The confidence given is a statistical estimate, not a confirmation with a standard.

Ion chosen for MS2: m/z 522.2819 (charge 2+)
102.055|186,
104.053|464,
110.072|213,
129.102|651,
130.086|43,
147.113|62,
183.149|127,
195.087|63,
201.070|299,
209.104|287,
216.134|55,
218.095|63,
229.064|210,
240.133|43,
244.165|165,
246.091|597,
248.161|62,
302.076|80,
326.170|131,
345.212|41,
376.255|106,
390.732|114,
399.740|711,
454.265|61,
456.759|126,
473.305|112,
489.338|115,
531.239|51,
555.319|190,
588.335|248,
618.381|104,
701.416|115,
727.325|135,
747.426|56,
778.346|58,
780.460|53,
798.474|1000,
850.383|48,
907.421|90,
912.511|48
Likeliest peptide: MNPIDKTPK
Reliability: high
Modified residues: none
Calculated mass: 1042.5481 Da
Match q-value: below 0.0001
Source protein: HslU--HslV peptidase ATPase subunit (BSQ50_06130, A0A3S6QYH5)
Species: Liquorilactobacillus nagelii
Stretches of unproven order: none
Peaks accounted for:
* 104.053 = imm. M
* 129.102 = y1-H2O
* 130.086 = y1-NH3
* 147.113 = y1
* 218.095 = a2
* 229.064 = b2-NH3
* 244.165 = y2
* 246.091 = b2
* 326.170 = int. PID
* 345.212 = y3
* 390.732 = y7-H2O++
* 399.740 = y7++
* 454.265 = int. PIDK
* 456.759 = y8++
* 473.305 = y4
* 588.335 = y5
* 701.416 = y6
* 780.460 = y7-H2O
* 798.474 = y7
* 912.511 = y8
Looks chimeric with: EGVSKDEAEEIKTK (3+, m/z 521.60): y2 248.161, y3 376.255, y4 489.338, y5 618.381, y6 747.426

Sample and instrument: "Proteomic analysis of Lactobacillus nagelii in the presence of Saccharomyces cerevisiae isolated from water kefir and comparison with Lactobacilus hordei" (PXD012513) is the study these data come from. Experimental condition: organism: Liquorilactobacillus hordei; strain: TMW 1.1822; material: whole culture cells; treatment: none (single culture); time: 10 hour; medium: water kefir medium. The digestion used trypsin. Instrument and fragmentation method: Q Exactive HF, HCD.